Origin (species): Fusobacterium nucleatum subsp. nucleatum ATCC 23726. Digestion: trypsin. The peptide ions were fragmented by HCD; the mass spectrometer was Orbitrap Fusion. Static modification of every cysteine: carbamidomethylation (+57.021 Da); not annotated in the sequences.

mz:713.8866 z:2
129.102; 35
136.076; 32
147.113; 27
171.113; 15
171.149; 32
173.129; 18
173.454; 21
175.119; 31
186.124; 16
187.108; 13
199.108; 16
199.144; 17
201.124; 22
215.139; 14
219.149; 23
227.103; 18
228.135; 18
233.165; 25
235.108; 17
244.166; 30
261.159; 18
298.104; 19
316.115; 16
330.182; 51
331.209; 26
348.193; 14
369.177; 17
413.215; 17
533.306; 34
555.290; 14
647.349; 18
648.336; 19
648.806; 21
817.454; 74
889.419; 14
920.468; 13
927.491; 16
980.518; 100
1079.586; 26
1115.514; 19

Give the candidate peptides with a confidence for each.
LSFVYGLNSASLR
Confidence: 0.99

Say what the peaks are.
175.119 → y1
533.306 → y5
647.349 → y6
817.454 → y8
980.518 → y9
1079.586 → y10
201.124 → b2
348.193 → b3
648.336 → y12-H2O^2
330.182 → b3-H2O
173.129 → a2
171.113 → int. GL
228.135 → int. LN
235.108 → int. SF
136.076 → Y immonium

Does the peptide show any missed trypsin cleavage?
Missed sites: 0.

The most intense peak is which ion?
The peak at m/z 980.518 is the ion y9, which here means the last 9 residues (YGLNSASLR), charge 1+.

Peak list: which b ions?
b2 and b3.

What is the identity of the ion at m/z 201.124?
The ion observed at m/z 201.124 is b2. It represents the first 2 residues (LS), charge 1+.